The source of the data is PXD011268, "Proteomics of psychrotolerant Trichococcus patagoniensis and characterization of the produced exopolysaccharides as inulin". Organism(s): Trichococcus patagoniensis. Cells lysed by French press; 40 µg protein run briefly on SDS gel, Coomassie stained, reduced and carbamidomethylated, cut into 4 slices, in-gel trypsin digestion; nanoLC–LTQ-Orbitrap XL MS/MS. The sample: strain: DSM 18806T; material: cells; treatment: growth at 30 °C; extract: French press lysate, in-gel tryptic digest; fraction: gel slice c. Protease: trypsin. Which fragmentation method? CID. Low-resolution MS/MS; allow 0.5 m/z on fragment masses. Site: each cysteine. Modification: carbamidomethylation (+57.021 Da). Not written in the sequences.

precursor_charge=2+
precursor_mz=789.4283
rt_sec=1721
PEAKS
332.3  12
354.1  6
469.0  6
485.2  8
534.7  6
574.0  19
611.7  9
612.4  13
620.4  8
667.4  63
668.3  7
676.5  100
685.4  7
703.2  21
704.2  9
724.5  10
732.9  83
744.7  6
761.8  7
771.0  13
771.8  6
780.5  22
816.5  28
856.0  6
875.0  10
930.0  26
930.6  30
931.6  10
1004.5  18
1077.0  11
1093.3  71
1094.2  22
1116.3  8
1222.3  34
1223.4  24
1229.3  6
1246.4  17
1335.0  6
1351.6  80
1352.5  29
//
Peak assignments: 332.3 -> y3 | 574.0 -> y5 | 703.2 -> y6 | 816.5 -> y7 | 930.6 -> y8 | 1093.3 -> y9 | 1222.3 -> y10 | 611.7 -> y10²⁺ | 1351.6 -> y11 | 676.5 -> y11²⁺ | 732.9 -> y12²⁺ | 485.2 -> b4 | 875.0 -> b7 | 1004.5 -> b8 | 1246.4 -> b10 | 685.4 -> y6-H2O | 667.4 -> y11-H2O²⁺ | 1229.3 -> b10-NH3 | 780.5 -> p-H2O²⁺ | 704.2 -> y6+i | 931.6 -> y8+i | 1094.2 -> y9+i | 1223.4 -> y10+i | 1352.5 -> y11+i
Candidate sequences: {"ILEEYNIELEGKK": "confident"}
Elemental formula: C71H116N16O24
Precursor mass error: +4.6 ppm
Matched intensity: 83%
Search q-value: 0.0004
Measured neutral mass: 1576.842 Da
Stretches of unproven order: L9-E10, G11-K13